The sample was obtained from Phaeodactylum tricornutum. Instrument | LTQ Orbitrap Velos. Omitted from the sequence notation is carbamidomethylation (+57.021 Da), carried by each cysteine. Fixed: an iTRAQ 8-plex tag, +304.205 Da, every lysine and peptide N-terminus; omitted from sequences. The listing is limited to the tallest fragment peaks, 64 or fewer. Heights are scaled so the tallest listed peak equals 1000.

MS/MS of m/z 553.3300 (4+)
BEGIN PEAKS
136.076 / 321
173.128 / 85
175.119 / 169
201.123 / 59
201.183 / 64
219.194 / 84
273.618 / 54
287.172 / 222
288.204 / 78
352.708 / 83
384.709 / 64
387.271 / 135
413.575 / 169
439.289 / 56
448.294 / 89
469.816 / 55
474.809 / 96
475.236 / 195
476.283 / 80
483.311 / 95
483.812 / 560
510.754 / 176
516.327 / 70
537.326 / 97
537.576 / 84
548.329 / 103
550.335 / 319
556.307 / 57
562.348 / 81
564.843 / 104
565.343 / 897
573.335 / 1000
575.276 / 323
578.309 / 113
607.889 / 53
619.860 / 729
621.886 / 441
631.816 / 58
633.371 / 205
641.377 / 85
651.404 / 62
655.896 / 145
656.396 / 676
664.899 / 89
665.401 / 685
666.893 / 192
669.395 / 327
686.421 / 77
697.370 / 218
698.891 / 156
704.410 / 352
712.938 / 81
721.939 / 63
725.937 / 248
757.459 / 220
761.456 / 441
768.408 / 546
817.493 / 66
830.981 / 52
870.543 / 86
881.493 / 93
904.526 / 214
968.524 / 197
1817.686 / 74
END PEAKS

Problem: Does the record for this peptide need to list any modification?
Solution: Yes, it is modified: oxidation on M10.

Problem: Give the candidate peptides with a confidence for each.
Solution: KGTAYISIAM[+15.9949]YVIR
Chance of being right: 99%

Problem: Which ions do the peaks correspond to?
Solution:
136.076 Imm-Y
173.128 internal IS-CO
175.119 y1
201.123 internal IS
288.204 y2
352.708 y6-CH4SO++
384.709 y6++
387.271 y3
439.289 b3-H2O++
448.294 b3++
474.809 b4-H2O++
483.812 b4++
537.326 prec-CH4SO++++
537.576 prec-CH4SO++++ M+1
550.335 y4
565.343 b5++
621.886 b6++
633.371 y5-CH4SO
656.396 b7-H2O++
665.401 b7++
697.370 y5
704.410 y6-CH4SO
712.938 b8-H2O++
721.939 b8++
757.459 b9++
768.408 y6
817.493 y7-CH4SO
830.981 b10++
881.493 y7
904.526 y8-CH4SO
968.524 y8

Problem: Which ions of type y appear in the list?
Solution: y1, y2, y3, y4, y5, y6, y7 and y8.

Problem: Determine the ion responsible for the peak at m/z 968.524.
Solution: That's y8 at m/z 968.524, in other words the last 8 residues (SIAMYVIR), charge 1+.